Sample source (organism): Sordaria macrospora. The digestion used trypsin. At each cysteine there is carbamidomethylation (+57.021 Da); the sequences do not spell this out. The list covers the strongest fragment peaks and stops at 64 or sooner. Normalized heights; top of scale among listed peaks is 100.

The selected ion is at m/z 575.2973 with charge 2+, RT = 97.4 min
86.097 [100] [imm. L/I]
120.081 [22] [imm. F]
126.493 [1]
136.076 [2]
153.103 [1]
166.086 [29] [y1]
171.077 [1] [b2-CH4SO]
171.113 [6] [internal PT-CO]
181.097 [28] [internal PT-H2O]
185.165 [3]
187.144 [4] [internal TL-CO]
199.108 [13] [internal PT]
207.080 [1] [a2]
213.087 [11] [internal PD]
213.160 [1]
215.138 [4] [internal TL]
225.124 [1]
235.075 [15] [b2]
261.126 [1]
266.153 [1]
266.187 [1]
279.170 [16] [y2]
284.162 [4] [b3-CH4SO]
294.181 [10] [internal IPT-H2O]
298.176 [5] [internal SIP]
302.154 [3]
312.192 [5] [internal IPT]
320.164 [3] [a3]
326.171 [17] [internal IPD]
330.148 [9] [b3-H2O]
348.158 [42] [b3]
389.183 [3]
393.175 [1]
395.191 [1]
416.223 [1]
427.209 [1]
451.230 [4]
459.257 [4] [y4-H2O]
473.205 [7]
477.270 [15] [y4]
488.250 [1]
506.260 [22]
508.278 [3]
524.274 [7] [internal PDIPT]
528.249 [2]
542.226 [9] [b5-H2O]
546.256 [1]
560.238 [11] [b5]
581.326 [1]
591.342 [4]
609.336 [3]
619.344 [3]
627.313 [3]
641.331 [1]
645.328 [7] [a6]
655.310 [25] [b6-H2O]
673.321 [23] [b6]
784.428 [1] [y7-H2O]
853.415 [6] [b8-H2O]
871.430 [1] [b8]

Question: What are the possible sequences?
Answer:
1. M(ox)SIPDIPTLF	99%

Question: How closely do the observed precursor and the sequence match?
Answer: Theoretical m/z 575.2967; mass error +1.1 ppm.